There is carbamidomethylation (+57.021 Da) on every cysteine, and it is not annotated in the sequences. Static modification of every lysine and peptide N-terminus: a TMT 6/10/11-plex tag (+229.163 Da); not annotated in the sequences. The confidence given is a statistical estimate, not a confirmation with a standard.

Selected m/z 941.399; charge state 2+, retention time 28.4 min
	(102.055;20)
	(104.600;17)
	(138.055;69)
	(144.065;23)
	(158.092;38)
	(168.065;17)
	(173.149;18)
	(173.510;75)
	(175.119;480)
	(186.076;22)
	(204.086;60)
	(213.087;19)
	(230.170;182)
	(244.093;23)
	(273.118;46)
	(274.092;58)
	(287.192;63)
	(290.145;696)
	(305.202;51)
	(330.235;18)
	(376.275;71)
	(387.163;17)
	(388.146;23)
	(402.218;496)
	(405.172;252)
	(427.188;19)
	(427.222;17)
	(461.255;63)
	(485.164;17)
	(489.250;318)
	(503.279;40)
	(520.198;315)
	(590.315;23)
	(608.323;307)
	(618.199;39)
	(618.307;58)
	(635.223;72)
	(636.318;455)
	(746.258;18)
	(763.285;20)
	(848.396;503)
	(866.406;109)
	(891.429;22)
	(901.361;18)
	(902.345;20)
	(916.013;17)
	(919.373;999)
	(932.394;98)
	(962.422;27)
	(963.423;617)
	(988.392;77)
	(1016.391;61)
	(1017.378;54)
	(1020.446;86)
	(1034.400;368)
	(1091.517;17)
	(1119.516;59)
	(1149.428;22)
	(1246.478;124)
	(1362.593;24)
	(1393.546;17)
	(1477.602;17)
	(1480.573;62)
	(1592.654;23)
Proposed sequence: GDSFPDDGVQDDDDR
Match confidence: very high, 99%
PTMs: only the fixed ones; Molecular formula: C73[13C]4H113N20[15N]O34; Backbone bonds with an ion: 14 of 14; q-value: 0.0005; From protein: Receptor-type tyrosine-protein phosphatase N2 (PTPRN2, Q92932); Species: Homo sapiens; Measured neutral mass: 1880.783 Da; Stretches of unproven order: none
Matched peaks: 175.12 y1; 290.15 y2; 405.17 y3; 520.20 y4; 635.22 y5; 763.29 y6; 919.37 y8; 1034.40 y9; 1149.43 y10; 1246.48 y11; 1393.55 y12; 1480.57 y13; 287.19 b1; 402.22 b2; 489.25 b3; 636.32 b4; 848.40 b6; 963.42 b7; 1020.45 b8; 1119.52 b9; 1362.59 b11; 1592.65 b13; 158.09 y1-NH3; 273.12 y2-NH3; 387.16 y3-H2O; 388.15 y3-NH3; 618.20 y5-NH3; 746.26 y6-NH3; 901.36 y8-H2O; 902.35 y8-NH3; 1016.39 y9-H2O; 1017.38 y9-NH3; 618.31 b4-H2O; 461.26 a3; 608.32 a4; 1091.52 a9; 932.39 precursor-H2O(2+); 213.09 internal PD; 244.09 internal QD; 230.17 intact tag

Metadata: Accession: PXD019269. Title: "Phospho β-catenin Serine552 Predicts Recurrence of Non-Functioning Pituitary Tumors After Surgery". This one is from Homo sapiens. Sample details: material: pituitary tumour tissue; clinical group: non-functioning pituitary tumour; extract: TiO2 phosphopeptide enrichment; tmt channels: non-invasive/non-recurrent (126), invasive (127, 129), recurrent (130); fraction: bRPLC fraction 12. Peptides were generated by digestion with trypsin. Precursors were fragmented using HCD; instrument: LTQ Orbitrap.